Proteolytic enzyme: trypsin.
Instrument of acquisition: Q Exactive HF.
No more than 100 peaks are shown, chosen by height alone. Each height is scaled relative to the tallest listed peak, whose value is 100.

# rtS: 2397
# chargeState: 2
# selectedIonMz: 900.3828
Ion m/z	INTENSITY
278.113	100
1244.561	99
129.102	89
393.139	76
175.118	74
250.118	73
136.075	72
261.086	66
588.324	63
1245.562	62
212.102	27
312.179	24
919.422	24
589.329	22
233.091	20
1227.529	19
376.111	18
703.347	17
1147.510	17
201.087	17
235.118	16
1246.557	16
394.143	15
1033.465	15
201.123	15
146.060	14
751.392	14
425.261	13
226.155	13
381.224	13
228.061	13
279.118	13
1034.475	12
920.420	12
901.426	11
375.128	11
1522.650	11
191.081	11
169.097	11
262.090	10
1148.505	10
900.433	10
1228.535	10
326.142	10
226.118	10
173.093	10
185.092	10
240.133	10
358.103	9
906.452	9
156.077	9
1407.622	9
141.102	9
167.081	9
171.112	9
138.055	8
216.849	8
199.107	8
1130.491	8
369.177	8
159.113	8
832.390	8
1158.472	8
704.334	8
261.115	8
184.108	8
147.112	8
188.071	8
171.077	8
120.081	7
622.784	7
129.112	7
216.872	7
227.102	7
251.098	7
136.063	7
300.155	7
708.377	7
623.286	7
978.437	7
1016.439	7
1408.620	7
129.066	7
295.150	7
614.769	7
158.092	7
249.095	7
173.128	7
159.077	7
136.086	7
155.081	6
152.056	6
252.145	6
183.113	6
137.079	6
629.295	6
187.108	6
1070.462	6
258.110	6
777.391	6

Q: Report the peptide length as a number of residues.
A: Residue count: 14.

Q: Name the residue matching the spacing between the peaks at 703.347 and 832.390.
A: Observed 129.043, residue mass 129.043, matched to glutamate (E).

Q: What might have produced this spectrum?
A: NYDYPNNSEDYIHR
Match probability: 0.99

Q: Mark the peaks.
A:
  175.12 y1
  312.18 y2
  425.26 y3
  588.32 y4
  703.35 y5
  832.39 y6
  919.42 y7
  1033.47 y8
  1147.51 y9
  1244.56 y10
  622.78 y10^2+
  1407.62 y11
  1522.65 y12
  278.11 b2
  393.14 b3
  158.09 y1-NH3
  295.15 y2-NH3
  1016.44 y8-NH3
  1130.49 y9-NH3
  1227.53 y10-NH3
  261.09 b2-NH3
  375.13 b3-H2O
  376.11 b3-NH3
  250.12 a2
  184.11 PN-CO internal
  212.10 PN internal
  326.14 PNN internal
  129.11 immonium R
  136.08 immonium Y
  137.08 immonium Y isotope
  262.09 b2-NH3 isotope
  279.12 b2 isotope
  394.14 b3 isotope
  589.33 y4 isotope
  623.29 y10^2+ isotope
  920.42 y7 isotope
  1034.48 y8 isotope
  1148.51 y9 isotope
  1228.54 y10-NH3 isotope
  1245.56 y10 isotope
  1246.56 y10 2nd isotope
  1408.62 y11 isotope

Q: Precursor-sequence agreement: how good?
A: The deviation from the calculated m/z of 900.3846 is -2.0 ppm.

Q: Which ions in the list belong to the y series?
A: y1, y2, y3, y4, y5, y6, y7, y8, y9, y10, y11 and y12.

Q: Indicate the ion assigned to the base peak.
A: The ion at m/z 278.113 is b2, corresponding to the first 2 residues (NY), charge 1+.